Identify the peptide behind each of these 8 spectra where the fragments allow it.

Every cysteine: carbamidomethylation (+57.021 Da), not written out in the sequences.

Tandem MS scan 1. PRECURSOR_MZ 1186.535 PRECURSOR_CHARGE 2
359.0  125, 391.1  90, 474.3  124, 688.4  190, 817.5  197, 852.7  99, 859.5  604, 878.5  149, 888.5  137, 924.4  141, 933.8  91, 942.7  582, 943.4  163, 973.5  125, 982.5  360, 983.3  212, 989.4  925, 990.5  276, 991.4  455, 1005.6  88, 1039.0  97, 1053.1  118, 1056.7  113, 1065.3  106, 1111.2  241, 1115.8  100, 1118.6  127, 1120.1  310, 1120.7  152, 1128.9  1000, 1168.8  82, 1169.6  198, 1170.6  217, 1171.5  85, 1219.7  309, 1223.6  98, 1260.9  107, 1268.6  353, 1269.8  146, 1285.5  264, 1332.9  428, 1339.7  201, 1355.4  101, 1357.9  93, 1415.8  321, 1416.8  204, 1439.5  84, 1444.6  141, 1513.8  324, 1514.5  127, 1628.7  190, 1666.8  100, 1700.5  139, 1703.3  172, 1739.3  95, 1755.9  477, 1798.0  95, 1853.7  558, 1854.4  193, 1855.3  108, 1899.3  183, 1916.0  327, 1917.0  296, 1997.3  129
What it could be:
#1 FQDKPQDT[Phospho]IDDTAELTDALR (confident, 98%)
Identified fragments:
359.0  125 ?, 391.1  90 b3, 474.3  124 y4, 688.4  190 y6, 817.5  197 y7, 852.7  99 ?, 859.5  604 b7, 878.5  149 ?, 888.5  137 y8, 924.4  141 ?, 933.8  91 ?, 942.7  582 b8-H3PO4 or y17-H3PO4^2, 943.4  163 ?, 973.5  125 ?, 982.5  360 ?, 983.3  212 ?, 989.4  925 y9, 990.5  276 y9 M+1, 991.4  455 y17^2, 1005.6  88 ?, 1039.0  97 ?, 1053.1  118 ?, 1056.7  113 ?, 1065.3  106 ?, 1111.2  241 ?, 1115.8  100 ?, 1118.6  127 ?, 1120.1  310 ?, 1120.7  152 ?, 1128.9  1000 ?, 1168.8  82 ?, 1169.6  198 ?, 1170.6  217 b10-H3PO4, 1171.5  85 b10-H3PO4 M+1, 1219.7  309 y11, 1223.6  98 ?, 1260.9  107 ?, 1268.6  353 b10, 1269.8  146 ?, 1285.5  264 b11-H3PO4, 1332.9  428 y12, 1339.7  201 ?, 1355.4  101 ?, 1357.9  93 ?, 1415.8  321 y13-H3PO4, 1416.8  204 y13-H3PO4 M+1, 1439.5  84 ?, 1444.6  141 ?, 1513.8  324 y13, 1514.5  127 ?, 1628.7  190 y14, 1666.8  100 b14-H2O, 1700.5  139 ?, 1703.3  172 ?, 1739.3  95 ?, 1755.9  477 y16-H3PO4, 1798.0  95 b15, 1853.7  558 y16, 1854.4  193 ?, 1855.3  108 ?, 1899.3  183 ?, 1916.0  327 b17-H3PO4, 1917.0  296 b17-H3PO4 M+1, 1997.3  129 ?

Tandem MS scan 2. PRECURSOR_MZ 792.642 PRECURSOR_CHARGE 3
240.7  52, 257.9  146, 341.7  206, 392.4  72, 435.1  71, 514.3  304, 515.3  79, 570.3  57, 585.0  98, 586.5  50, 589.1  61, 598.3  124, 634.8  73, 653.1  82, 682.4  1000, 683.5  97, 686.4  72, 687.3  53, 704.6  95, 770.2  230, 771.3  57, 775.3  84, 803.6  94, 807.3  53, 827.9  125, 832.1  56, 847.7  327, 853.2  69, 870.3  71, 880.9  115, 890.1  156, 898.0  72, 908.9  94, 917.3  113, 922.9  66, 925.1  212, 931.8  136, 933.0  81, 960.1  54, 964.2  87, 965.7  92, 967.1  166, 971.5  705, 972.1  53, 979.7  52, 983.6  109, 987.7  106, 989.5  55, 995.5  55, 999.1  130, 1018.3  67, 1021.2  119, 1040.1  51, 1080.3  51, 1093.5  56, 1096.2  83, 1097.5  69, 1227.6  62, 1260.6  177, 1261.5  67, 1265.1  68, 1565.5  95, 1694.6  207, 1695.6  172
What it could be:
#1 GMFVYGDPGDS[Phospho]DDEEPAPGAGGR (fairly confident, 90%)
Identified fragments:
240.7  52 ?, 257.9  146 y6^2, 341.7  206 y8^2, 392.4  72 ?, 435.1  71 b4, 514.3  304 y6, 515.3  79 y6 M+1, 570.3  57 a5, 585.0  98 ?, 586.5  50 ?, 589.1  61 ?, 598.3  124 b5, 634.8  73 ?, 653.1  82 ?, 682.4  1000 y8, 683.5  97 y8 M+1, 686.4  72 ?, 687.3  53 ?, 704.6  95 ?, 770.2  230 b7, 771.3  57 b7 M+1, 775.3  84 ?, 803.6  94 y16^2, 807.3  53 ?, 827.9  125 ?, 832.1  56 ?, 847.7  327 b15^2, 853.2  69 ?, 870.3  71 ?, 880.9  115 y18-H2O^2, 890.1  156 y18^2, 898.0  72 ?, 908.9  94 ?, 917.3  113 ?, 922.9  66 ?, 925.1  212 ?, 931.8  136 b17^2 or b18-H3PO4^2, 933.0  81 ?, 960.1  54 b19-H3PO4^2, 964.2  87 ?, 965.7  92 ?, 967.1  166 ?, 971.5  705 y19^2, 972.1  53 ?, 979.7  52 ?, 983.6  109 ?, 987.7  106 ?, 989.5  55 ?, 995.5  55 b20-H3PO4^2, 999.1  130 ?, 1018.3  67 ?, 1021.2  119 y20^2, 1040.1  51 ?, 1080.3  51 ?, 1093.5  56 ?, 1096.2  83 ?, 1097.5  69 ?, 1227.6  62 ?, 1260.6  177 ?, 1261.5  67 ?, 1265.1  68 ?, 1565.5  95 b14, 1694.6  207 b15, 1695.6  172 b15 M+1

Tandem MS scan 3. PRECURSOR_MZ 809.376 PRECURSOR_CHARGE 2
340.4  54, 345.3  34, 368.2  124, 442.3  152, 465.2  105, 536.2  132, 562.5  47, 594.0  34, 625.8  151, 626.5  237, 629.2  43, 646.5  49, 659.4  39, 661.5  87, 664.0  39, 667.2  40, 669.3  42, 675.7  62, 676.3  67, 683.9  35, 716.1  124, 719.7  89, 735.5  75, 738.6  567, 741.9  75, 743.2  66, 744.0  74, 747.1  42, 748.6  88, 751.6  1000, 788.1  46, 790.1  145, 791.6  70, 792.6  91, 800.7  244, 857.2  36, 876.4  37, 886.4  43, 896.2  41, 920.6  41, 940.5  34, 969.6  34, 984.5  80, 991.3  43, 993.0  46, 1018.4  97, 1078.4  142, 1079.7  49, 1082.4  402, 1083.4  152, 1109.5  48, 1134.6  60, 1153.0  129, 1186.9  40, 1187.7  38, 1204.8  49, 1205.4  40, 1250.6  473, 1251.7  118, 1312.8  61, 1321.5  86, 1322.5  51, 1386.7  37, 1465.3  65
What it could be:
#1 APQAPAPQM[Oxidation]TS[Phospho]PLGR (fairly confident, 85%)
#2 APQAPAPQM[Oxidation]T[Phospho]SPLGR (doubtful, 15%)
Identified fragments for the leading candidate:
340.4  54 ?, 345.3  34 y3, 368.2  124 b4, 442.3  152 y4, 465.2  105 b5, 536.2  132 b6, 562.5  47 ?, 594.0  34 ?, 625.8  151 y11^2, 626.5  237 ?, 629.2  43 ?, 646.5  49 ?, 659.4  39 ?, 661.5  87 y12^2, 664.0  39 ?, 667.2  40 ?, 669.3  42 ?, 675.7  62 ?, 676.3  67 y13-H3PO4^2, 683.9  35 ?, 716.1  124 ?, 719.7  89 ?, 735.5  75 ?, 738.6  567 ?, 741.9  75 ?, 743.2  66 ?, 744.0  74 ?, 747.1  42 ?, 748.6  88 ?, 751.6  1000 ?, 788.1  46 ?, 790.1  145 ?, 791.6  70 ?, 792.6  91 ?, 800.7  244 ?, 857.2  36 ?, 876.4  37 ?, 886.4  43 ?, 896.2  41 ?, 920.6  41 ?, 940.5  34 ?, 969.6  34 ?, 984.5  80 y9-H3PO4, 991.3  43 b10-H2O, 993.0  46 ?, 1018.4  97 ?, 1078.4  142 b11-H3PO4, 1079.7  49 ?, 1082.4  402 y9, 1083.4  152 y9 M+1, 1109.5  48 ?, 1134.6  60 ?, 1153.0  129 ?, 1186.9  40 ?, 1187.7  38 ?, 1204.8  49 ?, 1205.4  40 ?, 1250.6  473 y11, 1251.7  118 y11 M+1, 1312.8  61 ?, 1321.5  86 y12, 1322.5  51 y12 M+1, 1386.7  37 b13, 1465.3  65 ?

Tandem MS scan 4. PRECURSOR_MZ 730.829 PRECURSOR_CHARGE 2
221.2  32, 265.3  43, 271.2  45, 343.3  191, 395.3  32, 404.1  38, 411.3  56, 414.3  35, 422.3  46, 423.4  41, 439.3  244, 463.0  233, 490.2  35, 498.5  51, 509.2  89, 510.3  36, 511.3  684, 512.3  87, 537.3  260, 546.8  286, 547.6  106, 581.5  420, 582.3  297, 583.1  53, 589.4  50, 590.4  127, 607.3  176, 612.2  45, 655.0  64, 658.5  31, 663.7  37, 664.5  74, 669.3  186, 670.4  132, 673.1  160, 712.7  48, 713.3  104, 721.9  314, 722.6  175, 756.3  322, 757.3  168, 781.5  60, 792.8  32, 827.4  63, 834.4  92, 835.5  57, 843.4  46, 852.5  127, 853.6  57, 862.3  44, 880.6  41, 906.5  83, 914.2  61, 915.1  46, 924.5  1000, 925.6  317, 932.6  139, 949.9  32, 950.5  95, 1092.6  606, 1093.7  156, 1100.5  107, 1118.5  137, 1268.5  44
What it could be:
#1 SNS[Phospho]PAPASSAPAPAR (tentative, 55%)
#2 S[Phospho]NSPAPASSAPAPAR (tentative, 45%)
Identified fragments for the leading candidate:
221.2  32 ?, 265.3  43 ?, 271.2  45 b3-H3PO4, 343.3  191 y3, 395.3  32 ?, 404.1  38 ?, 411.3  56 ?, 414.3  35 ?, 422.3  46 ?, 423.4  41 ?, 439.3  244 b5-H3PO4, 463.0  233 y10^2, 490.2  35 ?, 498.5  51 y11^2, 509.2  89 a5, 510.3  36 ?, 511.3  684 y5, 512.3  87 y5 M+1, 537.3  260 b5, 546.8  286 y12^2, 547.6  106 ?, 581.5  420 y13-H3PO4^2, 582.3  297 ?, 583.1  53 ?, 589.4  50 ?, 590.4  127 ?, 607.3  176 b7-H3PO4, 612.2  45 ?, 655.0  64 ?, 658.5  31 ?, 663.7  37 ?, 664.5  74 ?, 669.3  186 y7, 670.4  132 ?, 673.1  160 ?, 712.7  48 ?, 713.3  104 ?, 721.9  314 prec-H2O^2, 722.6  175 ?, 756.3  322 y8, 757.3  168 y8 M+1, 781.5  60 b9-H3PO4, 792.8  32 ?, 827.4  63 y9, 834.4  92 ?, 835.5  57 ?, 843.4  46 ?, 852.5  127 ?, 853.6  57 ?, 862.3  44 b9-NH3, 880.6  41 ?, 906.5  83 y10-H2O, 914.2  61 ?, 915.1  46 ?, 924.5  1000 y10, 925.6  317 y10 M+1, 932.6  139 ?, 949.9  32 ?, 950.5  95 ?, 1092.6  606 y12, 1093.7  156 y12 M+1, 1100.5  107 b12-H2O, 1118.5  137 b12, 1268.5  44 b14-H2O

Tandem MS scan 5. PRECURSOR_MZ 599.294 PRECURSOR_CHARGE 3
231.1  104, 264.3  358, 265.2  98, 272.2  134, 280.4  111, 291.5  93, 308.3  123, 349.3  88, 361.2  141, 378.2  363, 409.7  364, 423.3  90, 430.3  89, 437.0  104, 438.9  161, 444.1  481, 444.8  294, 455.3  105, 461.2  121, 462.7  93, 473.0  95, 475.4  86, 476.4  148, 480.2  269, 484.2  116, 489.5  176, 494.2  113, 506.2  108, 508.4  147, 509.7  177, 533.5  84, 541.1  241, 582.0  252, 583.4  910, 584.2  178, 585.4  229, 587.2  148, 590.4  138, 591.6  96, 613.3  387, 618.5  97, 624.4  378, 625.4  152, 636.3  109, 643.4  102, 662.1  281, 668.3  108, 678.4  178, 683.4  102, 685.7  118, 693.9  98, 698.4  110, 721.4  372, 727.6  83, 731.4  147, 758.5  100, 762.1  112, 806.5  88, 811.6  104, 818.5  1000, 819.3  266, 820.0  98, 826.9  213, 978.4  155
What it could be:
#1 GGGATEGAPLS[Phospho]PPPAAIPR (fairly confident, 90%)
Identified fragments:
231.1  104 ?, 264.3  358 y5^2, 265.2  98 ?, 272.2  134 y2, 280.4  111 ?, 291.5  93 ?, 308.3  123 ?, 349.3  88 ?, 361.2  141 ?, 378.2  363 ?, 409.7  364 y8^2, 423.3  90 ?, 430.3  89 ?, 437.0  104 ?, 438.9  161 ?, 444.1  481 ?, 444.8  294 ?, 455.3  105 b6-H2O, 461.2  121 ?, 462.7  93 ?, 473.0  95 b6, 475.4  86 ?, 476.4  148 ?, 480.2  269 ?, 484.2  116 ?, 489.5  176 b12-H3PO4^2 or b11^2, 494.2  113 ?, 506.2  108 ?, 508.4  147 ?, 509.7  177 ?, 533.5  84 ?, 541.1  241 ?, 582.0  252 ?, 583.4  910 ?, 584.2  178 ?, 585.4  229 ?, 587.2  148 ?, 590.4  138 ?, 591.6  96 ?, 613.3  387 y13-H3PO4^2, 618.5  97 ?, 624.4  378 y6, 625.4  152 y6 M+1, 636.3  109 ?, 643.4  102 ?, 662.1  281 ?, 668.3  108 ?, 678.4  178 ?, 683.4  102 ?, 685.7  118 ?, 693.9  98 ?, 698.4  110 b9, 721.4  372 y7, 727.6  83 ?, 731.4  147 ?, 758.5  100 ?, 762.1  112 ?, 806.5  88 ?, 811.6  104 ?, 818.5  1000 y8, 819.3  266 y8 M+1, 820.0  98 ?, 826.9  213 ?, 978.4  155 b11

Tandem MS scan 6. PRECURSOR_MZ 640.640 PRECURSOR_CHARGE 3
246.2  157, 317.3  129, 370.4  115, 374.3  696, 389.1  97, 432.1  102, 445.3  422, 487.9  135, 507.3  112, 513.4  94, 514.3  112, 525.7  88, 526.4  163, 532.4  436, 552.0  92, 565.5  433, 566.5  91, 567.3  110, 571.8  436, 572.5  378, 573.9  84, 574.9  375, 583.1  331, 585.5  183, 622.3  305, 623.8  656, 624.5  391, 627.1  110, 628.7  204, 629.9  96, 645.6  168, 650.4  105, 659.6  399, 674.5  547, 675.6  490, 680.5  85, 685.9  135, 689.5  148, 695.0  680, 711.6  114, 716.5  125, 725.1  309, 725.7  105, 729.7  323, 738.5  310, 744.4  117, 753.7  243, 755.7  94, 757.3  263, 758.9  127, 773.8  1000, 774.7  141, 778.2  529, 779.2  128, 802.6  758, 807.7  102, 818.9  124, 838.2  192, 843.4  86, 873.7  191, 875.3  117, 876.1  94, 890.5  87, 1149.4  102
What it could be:
#1 RTGS[Phospho]PAQPAGGSVAASAGAAR (fairly confident, 85%)
#2 RT[Phospho]GSPAQPAGGSVAASAGAAR (doubtful, 10%)
Identified fragments for the leading candidate:
246.2  157 y2, 317.3  129 y3, 370.4  115 ?, 374.3  696 y4, 389.1  97 ?, 432.1  102 ?, 445.3  422 y5, 487.9  135 y12^2, 507.3  112 ?, 513.4  94 ?, 514.3  112 ?, 525.7  88 ?, 526.4  163 ?, 532.4  436 y6, 552.0  92 ?, 565.5  433 b12-H2O^2, 566.5  91 ?, 567.3  110 ?, 571.8  436 y14^2, 572.5  378 ?, 573.9  84 ?, 574.9  375 ?, 583.1  331 ?, 585.5  183 ?, 622.3  305 ?, 623.8  656 b13^2, 624.5  391 ?, 627.1  110 y15-H2O^2, 628.7  204 ?, 629.9  96 ?, 645.6  168 ?, 650.4  105 b14-H2O^2 or b6, 659.6  399 b14^2, 674.5  547 y8, 675.6  490 ?, 680.5  85 ?, 685.9  135 b15-H2O^2, 689.5  148 b16-H3PO4^2, 695.0  680 b15^2, 711.6  114 ?, 716.5  125 ?, 725.1  309 b17-H3PO4^2, 725.7  105 ?, 729.7  323 ?, 738.5  310 b16^2, 744.4  117 ?, 753.7  243 b18-H3PO4^2, 755.7  94 ?, 757.3  263 ?, 758.9  127 ?, 773.8  1000 b17^2, 774.7  141 ?, 778.2  529 ?, 779.2  128 ?, 802.6  758 b18^2, 807.7  102 ?, 818.9  124 ?, 838.2  192 b19^2, 843.4  86 ?, 873.7  191 b20^2 or y20-H2O^2, 875.3  117 ?, 876.1  94 ?, 890.5  87 ?, 1149.4  102 ?

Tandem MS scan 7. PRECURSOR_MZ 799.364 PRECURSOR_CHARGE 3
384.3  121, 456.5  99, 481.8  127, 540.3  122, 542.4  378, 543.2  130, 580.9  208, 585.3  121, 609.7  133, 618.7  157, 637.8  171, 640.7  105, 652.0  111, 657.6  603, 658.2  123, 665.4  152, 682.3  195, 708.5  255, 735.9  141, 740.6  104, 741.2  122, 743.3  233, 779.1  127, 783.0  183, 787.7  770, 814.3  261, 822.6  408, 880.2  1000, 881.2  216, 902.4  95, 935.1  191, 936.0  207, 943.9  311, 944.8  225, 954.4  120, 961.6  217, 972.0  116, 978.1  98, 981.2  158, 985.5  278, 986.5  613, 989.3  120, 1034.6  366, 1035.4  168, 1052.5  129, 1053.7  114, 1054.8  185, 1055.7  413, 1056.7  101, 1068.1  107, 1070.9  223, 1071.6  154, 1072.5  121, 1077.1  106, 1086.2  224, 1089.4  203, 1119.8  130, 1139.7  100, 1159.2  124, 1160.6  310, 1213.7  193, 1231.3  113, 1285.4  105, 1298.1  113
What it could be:
#1 ASGLT[Phospho]QDVEAIAAQFNDETAHK (fairly confident, 95%)
Identified fragments:
384.3  121 ?, 456.5  99 ?, 481.8  127 ?, 540.3  122 b6-H3PO4, 542.4  378 ?, 543.2  130 ?, 580.9  208 ?, 585.3  121 y5, 609.7  133 ?, 618.7  157 b12^2, 637.8  171 ?, 640.7  105 ?, 652.0  111 ?, 657.6  603 y18-H3PO4^3, 658.2  123 ?, 665.4  152 ?, 682.3  195 y6-H2O, 708.5  255 y13^2, 735.9  141 ?, 740.6  104 ?, 741.2  122 ?, 743.3  233 ?, 779.1  127 ?, 783.0  183 b15-H2O^2, 787.7  770 ?, 814.3  261 y7, 822.6  408 y15^2, 880.2  1000 y16^2, 881.2  216 ?, 902.4  95 ?, 935.1  191 ?, 936.0  207 ?, 943.9  311 y17^2, 944.8  225 ?, 954.4  120 b10-H3PO4, 961.6  217 y8, 972.0  116 ?, 978.1  98 ?, 981.2  158 b9, 985.5  278 y18-H3PO4^2, 986.5  613 ?, 989.3  120 ?, 1034.6  366 y18^2, 1035.4  168 ?, 1052.5  129 b10, 1053.7  114 ?, 1054.8  185 ?, 1055.7  413 ?, 1056.7  101 ?, 1068.1  107 ?, 1070.9  223 ?, 1071.6  154 ?, 1072.5  121 ?, 1077.1  106 ?, 1086.2  224 ?, 1089.4  203 y9, 1119.8  130 y20^2, 1139.7  100 ?, 1159.2  124 ?, 1160.6  310 y10, 1213.7  193 ?, 1231.3  113 ?, 1285.4  105 ?, 1298.1  113 ?

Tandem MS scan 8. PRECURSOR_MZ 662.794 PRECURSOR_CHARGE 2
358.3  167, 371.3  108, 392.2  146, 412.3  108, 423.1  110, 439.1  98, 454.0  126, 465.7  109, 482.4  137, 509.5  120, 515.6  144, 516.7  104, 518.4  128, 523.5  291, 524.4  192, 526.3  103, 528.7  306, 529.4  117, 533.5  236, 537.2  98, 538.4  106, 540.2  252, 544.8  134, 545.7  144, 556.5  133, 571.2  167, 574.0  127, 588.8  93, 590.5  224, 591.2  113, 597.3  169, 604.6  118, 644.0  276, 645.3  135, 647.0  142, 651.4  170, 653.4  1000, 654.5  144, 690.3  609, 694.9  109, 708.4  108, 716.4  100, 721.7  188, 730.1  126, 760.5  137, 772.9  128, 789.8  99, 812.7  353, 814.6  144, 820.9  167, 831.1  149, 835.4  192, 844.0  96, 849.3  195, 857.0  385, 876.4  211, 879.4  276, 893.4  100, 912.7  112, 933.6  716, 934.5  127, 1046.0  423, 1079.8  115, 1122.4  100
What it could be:
#1 DYLGWGEQGDGK (fairly confident, 90%)
Identified fragments:
358.3  167 ?, 371.3  108 ?, 392.2  146 b3, 412.3  108 ?, 423.1  110 ?, 439.1  98 ?, 454.0  126 ?, 465.7  109 ?, 482.4  137 ?, 509.5  120 ?, 515.6  144 ?, 516.7  104 ?, 518.4  128 ?, 523.5  291 ?, 524.4  192 ?, 526.3  103 ?, 528.7  306 ?, 529.4  117 ?, 533.5  236 ?, 537.2  98 ?, 538.4  106 ?, 540.2  252 ?, 544.8  134 ?, 545.7  144 ?, 556.5  133 ?, 571.2  167 ?, 574.0  127 ?, 588.8  93 ?, 590.5  224 ?, 591.2  113 ?, 597.3  169 ?, 604.6  118 ?, 644.0  276 ?, 645.3  135 ?, 647.0  142 ?, 651.4  170 ?, 653.4  1000 prec-H2O^2, 654.5  144 ?, 690.3  609 y7, 694.9  109 ?, 708.4  108 ?, 716.4  100 ?, 721.7  188 ?, 730.1  126 ?, 760.5  137 ?, 772.9  128 ?, 789.8  99 ?, 812.7  353 ?, 814.6  144 ?, 820.9  167 ?, 831.1  149 ?, 835.4  192 ?, 844.0  96 ?, 849.3  195 ?, 857.0  385 ?, 876.4  211 y8, 879.4  276 ?, 893.4  100 ?, 912.7  112 ?, 933.6  716 y9, 934.5  127 y9 M+1, 1046.0  423 ?, 1079.8  115 ?, 1122.4  100 ?

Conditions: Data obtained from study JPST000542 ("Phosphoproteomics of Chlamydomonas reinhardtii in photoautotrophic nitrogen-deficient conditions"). Proteolytic enzyme: trypsin. Mass spectrometer: LTQ Orbitrap. MS2 resolution: low (0.5 m/z tolerance).